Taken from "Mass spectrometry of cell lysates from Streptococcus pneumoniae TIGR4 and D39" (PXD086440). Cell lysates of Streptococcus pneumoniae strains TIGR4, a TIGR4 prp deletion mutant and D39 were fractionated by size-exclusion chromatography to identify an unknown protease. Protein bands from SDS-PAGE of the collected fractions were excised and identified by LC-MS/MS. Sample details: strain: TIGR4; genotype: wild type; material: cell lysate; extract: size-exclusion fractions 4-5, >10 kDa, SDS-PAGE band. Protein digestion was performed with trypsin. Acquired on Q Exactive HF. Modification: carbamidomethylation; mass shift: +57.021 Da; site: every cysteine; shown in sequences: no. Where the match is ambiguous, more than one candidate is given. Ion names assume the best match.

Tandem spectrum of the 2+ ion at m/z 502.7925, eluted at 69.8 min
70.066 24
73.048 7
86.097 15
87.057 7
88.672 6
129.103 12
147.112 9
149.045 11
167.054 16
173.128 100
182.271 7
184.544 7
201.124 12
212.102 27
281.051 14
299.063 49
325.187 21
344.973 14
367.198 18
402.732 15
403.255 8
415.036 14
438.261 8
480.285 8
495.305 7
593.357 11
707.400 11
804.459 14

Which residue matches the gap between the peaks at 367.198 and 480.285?
Peak-to-peak difference 113.087; matches leucine or isoleucine (L/I), residue mass 113.084.

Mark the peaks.
- y1 +K, 147.112
- y3 +GY, 367.198
- y4 +L, 480.285
- y5 +L, 593.357
- y6 +N, 707.400
- y7 +P, 804.459
- y7++, 402.732
- b2 +SI, 201.124
- y1-H2O, 129.103
- a2, 173.128
- int. PN, 212.102
- int. IPN, 325.187
- P immonium, 70.066
- L/I immonium, 86.097

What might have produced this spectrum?
1) SIPNLLGYK - confident

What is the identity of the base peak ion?
The annotation at m/z 173.128 is a2, which stands for the first 2 residues (SI), charge 1+, minus CO.

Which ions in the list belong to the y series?
y1, y3, y4, y5, y6 and y7.

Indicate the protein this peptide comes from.
Transcriptional regulator, putative (SPD_1741, A0A0H2ZNL9, Streptococcus pneumoniae), residues 259 to 267.